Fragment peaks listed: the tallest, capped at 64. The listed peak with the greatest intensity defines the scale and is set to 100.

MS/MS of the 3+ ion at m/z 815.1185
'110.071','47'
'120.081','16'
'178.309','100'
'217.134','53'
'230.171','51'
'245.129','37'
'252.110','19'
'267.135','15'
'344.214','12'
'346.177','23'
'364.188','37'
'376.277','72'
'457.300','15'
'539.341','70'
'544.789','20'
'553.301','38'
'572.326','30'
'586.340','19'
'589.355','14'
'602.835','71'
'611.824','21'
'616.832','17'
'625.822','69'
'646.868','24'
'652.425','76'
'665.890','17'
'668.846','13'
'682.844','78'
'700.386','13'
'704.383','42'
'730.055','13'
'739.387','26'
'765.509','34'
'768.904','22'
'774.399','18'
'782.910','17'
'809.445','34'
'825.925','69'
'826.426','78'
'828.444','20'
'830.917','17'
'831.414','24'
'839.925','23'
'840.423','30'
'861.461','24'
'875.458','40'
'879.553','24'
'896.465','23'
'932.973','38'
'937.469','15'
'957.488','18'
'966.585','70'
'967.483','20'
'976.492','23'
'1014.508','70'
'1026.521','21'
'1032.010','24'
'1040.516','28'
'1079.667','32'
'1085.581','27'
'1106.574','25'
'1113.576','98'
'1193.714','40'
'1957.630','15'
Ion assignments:
mz,ion
376.277,y1 +K[+229.1629]
539.341,y2 +Y
652.425,y3 +I
765.509,y4 +I
879.553,y5 +N
966.585,y6 +S
1079.667,y7 +L
1193.714,y8 +N
665.890,y9^2+ +H
344.214,b1 +[+229.1629]-N
457.300,b2 +L
586.340,b3 +E
700.386,b4 +N
828.444,b5 +Q
957.488,b6 +E
1014.508,b7 +G
1113.576,b8 +V
625.822,b9^2+ +H
682.844,b10^2+ +N
739.387,b11^2+ +L
782.910,b12^2+ +S
839.925,b13^2+ +N
896.465,b14^2+ +I
830.917,b13-H2O^2+
831.414,b13-NH3^2+
1085.581,a8
809.445,p-NH3^3+
252.110,int(HN)
110.071,imm(H)
230.171,cleaved tag
840.423,b13^2+ M+1
Possible sequences:
1) [+229.1629]-NLENQEGVHNLSNIIYK[+229.1629] (prob. 99%)
Monoisotopic mass: 2442.3273 Da; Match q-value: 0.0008; Observed mass: 2442.334 Da; Specificity: one end was not made by the enzyme; Residues whose order the peaks leave open: none

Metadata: Organism of origin: Arabidopsis thaliana. The study asks how the phytochromobilin synthase gene HY2 takes part in the salt stress response of Arabidopsis. Seedlings of wild type (Col-4) and the hy2 mutant were treated with 200 mM NaCl or water (mock) for 5 h. Proteins were compared by TMT6-labelled quantitative proteomics with peptide pre-fractionation. Sample conditions: strain: Col-4; material: seedlings; genotype: wild type; medium: half-strength Murashige and Skoog, 1% sucrose, agar; fraction: 5. Protease for the digest: trypsin. The measurements used Orbitrap Fusion Lumos as the mass spectrometer and HCD for fragmentation.